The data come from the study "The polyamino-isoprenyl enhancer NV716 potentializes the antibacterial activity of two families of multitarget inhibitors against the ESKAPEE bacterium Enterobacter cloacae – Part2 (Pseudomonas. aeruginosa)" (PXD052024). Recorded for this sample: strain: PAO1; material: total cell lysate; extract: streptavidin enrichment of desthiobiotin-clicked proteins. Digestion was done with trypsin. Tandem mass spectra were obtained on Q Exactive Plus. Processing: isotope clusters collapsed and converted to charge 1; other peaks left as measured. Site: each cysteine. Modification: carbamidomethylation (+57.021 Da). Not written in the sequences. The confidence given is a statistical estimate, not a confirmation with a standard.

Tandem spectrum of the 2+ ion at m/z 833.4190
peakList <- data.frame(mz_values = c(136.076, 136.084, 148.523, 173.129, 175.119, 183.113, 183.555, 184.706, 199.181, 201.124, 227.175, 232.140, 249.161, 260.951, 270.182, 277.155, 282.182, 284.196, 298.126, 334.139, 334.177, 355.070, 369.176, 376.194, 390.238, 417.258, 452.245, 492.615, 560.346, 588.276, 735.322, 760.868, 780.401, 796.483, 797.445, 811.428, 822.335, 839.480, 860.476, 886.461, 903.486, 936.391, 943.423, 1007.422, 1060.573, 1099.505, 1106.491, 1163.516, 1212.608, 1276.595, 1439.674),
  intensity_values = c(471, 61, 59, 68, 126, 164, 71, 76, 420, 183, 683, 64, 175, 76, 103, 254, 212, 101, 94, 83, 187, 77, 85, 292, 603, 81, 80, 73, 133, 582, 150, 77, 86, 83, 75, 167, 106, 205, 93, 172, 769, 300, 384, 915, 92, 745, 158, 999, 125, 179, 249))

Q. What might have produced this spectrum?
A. LIYLGVANSM[+15.9949]PDSGGR [99%]

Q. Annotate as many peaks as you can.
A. 136.076 = Y immonium, 175.119 = y1, 199.181 = a2, 227.175 = b2, 232.140 = y2, 249.161 = IY-CO internal, 270.182 = LGV internal, 277.155 = IY internal, 334.177 = YLG internal, 376.194 = y4, 390.238 = b3, 560.346 = b5, 588.276 = y6, 735.322 = y7, 822.335 = y8, 936.391 = y9, 943.423 = y10-CH4SO, 1007.422 = y10, 1106.491 = y11, 1163.516 = y12, 1276.595 = y13, 1439.674 = y14